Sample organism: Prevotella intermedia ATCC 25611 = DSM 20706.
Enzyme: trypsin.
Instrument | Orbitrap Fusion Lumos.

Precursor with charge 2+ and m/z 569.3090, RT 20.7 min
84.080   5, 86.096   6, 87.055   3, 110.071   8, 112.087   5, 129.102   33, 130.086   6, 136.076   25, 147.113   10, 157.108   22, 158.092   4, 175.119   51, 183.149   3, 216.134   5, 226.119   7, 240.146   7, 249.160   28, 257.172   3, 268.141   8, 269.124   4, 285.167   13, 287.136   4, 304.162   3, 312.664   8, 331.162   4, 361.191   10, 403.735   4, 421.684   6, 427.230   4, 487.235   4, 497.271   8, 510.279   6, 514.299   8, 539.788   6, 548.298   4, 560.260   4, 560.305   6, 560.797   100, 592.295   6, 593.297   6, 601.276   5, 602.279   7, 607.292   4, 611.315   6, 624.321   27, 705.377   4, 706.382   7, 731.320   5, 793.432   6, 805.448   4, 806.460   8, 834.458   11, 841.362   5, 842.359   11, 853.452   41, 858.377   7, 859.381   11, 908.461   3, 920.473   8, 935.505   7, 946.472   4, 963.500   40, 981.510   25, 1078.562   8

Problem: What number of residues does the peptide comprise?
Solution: It has 9 residues.

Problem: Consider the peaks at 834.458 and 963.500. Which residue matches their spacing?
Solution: Gap of 129.042 observed, consistent with residue mass 129.043 for glutamate (E).

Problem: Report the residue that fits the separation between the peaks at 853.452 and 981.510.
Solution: Here the gap is 128.058, a match for glutamine (Q) with its residue mass of 128.059.

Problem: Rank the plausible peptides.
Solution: RQPQNPIER
Posterior probability: 99%
Other candidates: none found

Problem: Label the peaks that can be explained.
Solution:
- y1, 175.119
- y2, 304.162
- y4, 514.299
- y7, 853.452
- y7(2+), 427.230
- y8, 981.510
- b2, 285.167
- b4, 510.279
- b5, 624.321
- b5(2+), 312.664
- b6(2+), 361.191
- b7, 834.458
- b8, 963.500
- y1-H2O, 157.108
- y1-NH3, 158.092
- y2-NH3, 287.136
- y4-NH3, 497.271
- y5-NH3, 611.315
- b2-NH3, 268.141
- b5-NH3, 607.292
- b8-NH3, 946.472
- a2, 257.172
- a7, 806.460
- a8, 935.505
- parent-H2O(2+), 560.305
- parent-NH3(2+), 560.797
- int QP, 226.119
- imm. L/I, 86.096
- imm. N, 87.055
- imm. R-NH3, 112.087

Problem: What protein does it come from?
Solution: GLPGLI family protein (CUC04_09965, A0A2G9ID29), residues 281 to 289 (other genes whose proteins hold it: 11).

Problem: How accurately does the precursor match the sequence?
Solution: The m/z calculates to 569.3098, so the error is -1.4 ppm.

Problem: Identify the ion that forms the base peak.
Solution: m/z 560.797 is due to parent-NH3(2+), that is, the whole peptide after loss of ammonia.